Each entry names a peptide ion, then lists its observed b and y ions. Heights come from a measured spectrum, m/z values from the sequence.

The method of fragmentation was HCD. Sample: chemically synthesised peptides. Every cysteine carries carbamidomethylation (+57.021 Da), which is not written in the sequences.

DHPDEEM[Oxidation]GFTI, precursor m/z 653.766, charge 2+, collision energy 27
132.1019 17 y1
233.1496 100 y2
253.0931 39 b2
380.2180 2 y3
435.6504 14 b7²⁺
464.1611 21 b8²⁺
465.1729 3 b4
537.6953 9 b9²⁺
584.2748 1 y5
588.2191 45 b10²⁺
594.2155 5 b5
723.2580 11 b6
870.2934 22 b7
927.3149 43 b8
1054.4397 1 y9
1074.3833 55 b9
1175.4310 10 b10

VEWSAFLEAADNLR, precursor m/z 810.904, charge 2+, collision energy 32
175.1190 11 y1
229.1183 37 b2
288.2030 5 y2
402.2459 36 y3
415.1976 11 b3
502.2296 8 b4
517.2729 19 y4
560.2933 2 y10²⁺
573.2667 8 b5
588.3100 31 y5
659.3471 68 y6
696.8489 1 y12²⁺
720.3351 5 b6
788.3897 86 y7
833.4192 2 b7
901.4738 87 y8
1048.5422 100 y9
1119.5793 52 y10
1206.6113 60 y11
1392.6907 20 y12

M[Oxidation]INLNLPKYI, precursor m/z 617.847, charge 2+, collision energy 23
132.1019 4 y1
261.1267 23 b2
295.1652 21 y2
375.1697 13 b3
423.2602 7 y3
470.7679 5 b8²⁺
488.2537 13 b4
520.3130 100 y4
552.2995 27 b9²⁺
602.2966 15 b5
633.3970 12 y5
715.3807 63 b6
747.4399 19 y6
812.4335 3 b7
860.5240 12 y7
940.5284 8 b8
974.5670 45 y8
1087.6510 4 y9
1103.5918 5 b9

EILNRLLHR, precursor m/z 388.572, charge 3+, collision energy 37
156.5926 4 y2²⁺
175.1190 100 y1
243.1339 1 b2
312.1779 34 y2
347.7272 10 y5²⁺
404.7487 53 y6²⁺
425.2619 27 y3
461.2907 72 y7²⁺
517.8327 4 y8²⁺
538.3460 24 y4

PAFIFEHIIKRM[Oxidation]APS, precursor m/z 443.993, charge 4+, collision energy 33
106.0499 4 y1
169.0972 100 b2
203.1026 88 y2
274.1397 6 y3
316.1656 82 b3
409.7313 12 y7²⁺
421.7134 24 b7²⁺
429.2496 35 b4
448.9079 5 y11³⁺
451.5994 3 b11³⁺
466.2733 22 y8²⁺
478.2554 3 b8²⁺
486.6026 5 y12³⁺
500.6112 4 b12³⁺
524.2903 11 b13³⁺
534.7975 52 b9²⁺
535.6254 3 y13³⁺
559.3044 2 y14³⁺
576.3181 10 b5
577.2762 10 y5
599.3240 21 y10²⁺
672.8583 78 y11²⁺
676.8955 3 b11²⁺
705.3712 23 y6
729.4003 42 y12²⁺
750.4132 1 b12²⁺
802.9345 5 y13²⁺
818.4553 23 y7
842.4196 3 b7
931.5394 11 y8
1068.5983 3 y9
1197.6409 1 y10

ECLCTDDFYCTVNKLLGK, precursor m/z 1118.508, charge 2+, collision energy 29
147.1128 14 y1
204.1343 100 y2
290.0805 90 b2
317.2183 79 y3
403.1646 50 b3
430.3024 55 y4
558.3973 24 y5
563.1953 20 b4
664.2429 9 b5
672.4403 71 y6
729.3765 10 y12²⁺
771.5087 23 y7
779.2698 14 b6
837.4138 8 y14²⁺
872.5564 32 y8
894.2968 24 b7
917.4291 43 y15²⁺
973.9712 51 y16²⁺
1016.9443 8 b16²⁺
1032.5870 65 y9
1041.3652 18 b8
1053.9865 25 y17²⁺
1195.6504 77 y10
1204.4286 11 b9
1342.7188 58 y11
1457.7457 42 y12
1572.7727 40 y13
1673.8203 40 y14
1833.8510 31 y15
1919.7972 10 b15

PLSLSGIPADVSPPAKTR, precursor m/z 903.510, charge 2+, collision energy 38
175.1190 21 y1
211.1441 23 b2
298.1761 21 b3
555.3137 6 b6
669.4042 22 y6
756.4363 13 y7
855.5047 40 y8
970.5316 5 y9
1138.6215 100 y11
1308.7271 9 y13

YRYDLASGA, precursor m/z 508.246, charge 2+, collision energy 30
147.0764 99 y2
234.1084 51 y3
299.6346 3 b4²⁺
305.1456 4 y4
320.1717 6 b2
356.1767 4 b5²⁺
391.6952 3 b6²⁺
435.2112 4 b7²⁺
463.7220 3 b8²⁺
483.2350 2 b3
598.2620 51 b4
711.3461 60 b5
782.3832 100 b6
852.4210 9 y8
869.4152 54 b7
926.4366 19 b8

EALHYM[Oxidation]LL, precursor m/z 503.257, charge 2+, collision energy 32
132.1019 58 y1
201.0870 7 b2
226.1186 7 b4²⁺
245.1860 32 y2
381.1680 7 b6²⁺
451.2299 22 b4
614.2933 37 b5
761.3287 100 b6
805.4277 15 y6
874.4128 28 b7

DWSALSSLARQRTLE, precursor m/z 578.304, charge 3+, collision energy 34
148.0604 3 y1
302.1135 12 b2
389.1456 2 b3
537.3067 2 y9²⁺
580.8228 12 y10²⁺
637.3647 16 y11²⁺
672.8834 24 y12²⁺
716.3994 100 y13²⁺
793.4259 4 b14²⁺